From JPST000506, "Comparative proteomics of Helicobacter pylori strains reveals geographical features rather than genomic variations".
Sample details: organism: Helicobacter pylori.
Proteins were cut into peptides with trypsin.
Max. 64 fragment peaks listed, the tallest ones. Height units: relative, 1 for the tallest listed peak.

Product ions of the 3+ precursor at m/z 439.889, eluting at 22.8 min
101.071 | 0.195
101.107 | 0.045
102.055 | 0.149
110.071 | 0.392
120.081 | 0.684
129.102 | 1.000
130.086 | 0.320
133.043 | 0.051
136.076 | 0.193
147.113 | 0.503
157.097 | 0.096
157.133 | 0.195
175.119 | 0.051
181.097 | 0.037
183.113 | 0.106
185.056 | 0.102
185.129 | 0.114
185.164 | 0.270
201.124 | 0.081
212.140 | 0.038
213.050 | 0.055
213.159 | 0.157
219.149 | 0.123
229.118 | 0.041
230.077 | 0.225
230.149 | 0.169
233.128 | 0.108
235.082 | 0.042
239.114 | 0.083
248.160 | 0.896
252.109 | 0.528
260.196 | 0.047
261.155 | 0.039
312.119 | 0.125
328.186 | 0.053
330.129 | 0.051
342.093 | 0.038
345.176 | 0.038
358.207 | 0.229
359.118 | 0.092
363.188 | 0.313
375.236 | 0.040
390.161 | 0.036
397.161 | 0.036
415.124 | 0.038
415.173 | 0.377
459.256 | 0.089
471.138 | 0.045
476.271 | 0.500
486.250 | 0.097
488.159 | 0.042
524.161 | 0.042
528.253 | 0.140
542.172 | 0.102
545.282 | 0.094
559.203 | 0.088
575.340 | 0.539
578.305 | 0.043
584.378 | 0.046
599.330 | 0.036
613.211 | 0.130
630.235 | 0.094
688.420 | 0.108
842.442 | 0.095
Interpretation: DNEEAALVLDTK (50%); else DNEEAAIVLDTK (50%)
Annotation for the first candidate: 147.113 -> y1, 248.160 -> y2, 363.188 -> y3, 476.271 -> y4, 575.340 -> y5, 688.420 -> y6, 230.077 -> b2, 359.118 -> b3, 488.159 -> b4, 559.203 -> b5, 630.235 -> b6, 129.102 -> y1-H2O, 130.086 -> y1-NH3, 230.149 -> y2-H2O, 345.176 -> y3-H2O, 213.050 -> b2-NH3, 342.093 -> b3-NH3, 471.138 -> b4-NH3, 542.172 -> b5-NH3, 613.211 -> b6-NH3, 312.119 -> internal EEA-H2O, 328.186 -> internal VLD, 330.129 -> internal EEA, 101.107 -> immonium K, 102.055 -> immonium E